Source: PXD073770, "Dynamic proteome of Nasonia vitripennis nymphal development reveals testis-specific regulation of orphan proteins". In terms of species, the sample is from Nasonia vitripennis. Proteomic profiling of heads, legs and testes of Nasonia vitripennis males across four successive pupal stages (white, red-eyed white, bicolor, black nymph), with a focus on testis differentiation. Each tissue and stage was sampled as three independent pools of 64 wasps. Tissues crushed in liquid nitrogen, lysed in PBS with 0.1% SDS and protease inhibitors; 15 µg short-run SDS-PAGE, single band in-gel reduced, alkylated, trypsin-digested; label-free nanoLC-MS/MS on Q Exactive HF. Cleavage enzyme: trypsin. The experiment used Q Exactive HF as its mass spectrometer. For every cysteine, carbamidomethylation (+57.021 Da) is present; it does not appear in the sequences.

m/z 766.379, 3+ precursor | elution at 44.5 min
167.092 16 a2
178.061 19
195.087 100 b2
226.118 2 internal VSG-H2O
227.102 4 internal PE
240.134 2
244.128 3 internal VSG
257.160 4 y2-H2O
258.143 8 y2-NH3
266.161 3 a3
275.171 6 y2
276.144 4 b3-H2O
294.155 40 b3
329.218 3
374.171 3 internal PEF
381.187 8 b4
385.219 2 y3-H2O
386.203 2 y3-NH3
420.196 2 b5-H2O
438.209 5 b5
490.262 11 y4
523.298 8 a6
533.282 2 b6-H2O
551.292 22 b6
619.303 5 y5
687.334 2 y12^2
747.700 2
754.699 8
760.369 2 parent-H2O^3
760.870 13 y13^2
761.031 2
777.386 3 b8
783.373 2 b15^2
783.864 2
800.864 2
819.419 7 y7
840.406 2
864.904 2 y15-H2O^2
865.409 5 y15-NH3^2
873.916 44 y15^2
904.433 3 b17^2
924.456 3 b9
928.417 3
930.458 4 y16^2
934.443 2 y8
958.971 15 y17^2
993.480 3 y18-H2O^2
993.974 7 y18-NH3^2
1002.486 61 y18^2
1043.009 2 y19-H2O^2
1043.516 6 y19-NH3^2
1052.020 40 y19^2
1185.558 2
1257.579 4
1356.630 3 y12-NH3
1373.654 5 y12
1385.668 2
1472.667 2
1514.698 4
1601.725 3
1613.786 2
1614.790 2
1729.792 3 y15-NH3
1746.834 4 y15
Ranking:
#1 GHVSGLPEFPARDDSIESQQK | 99%
Mods: none; Share of listed intensity explained: 88%; Protein's organism: Nasonia vitripennis; Neutral mass: 2296.115 Da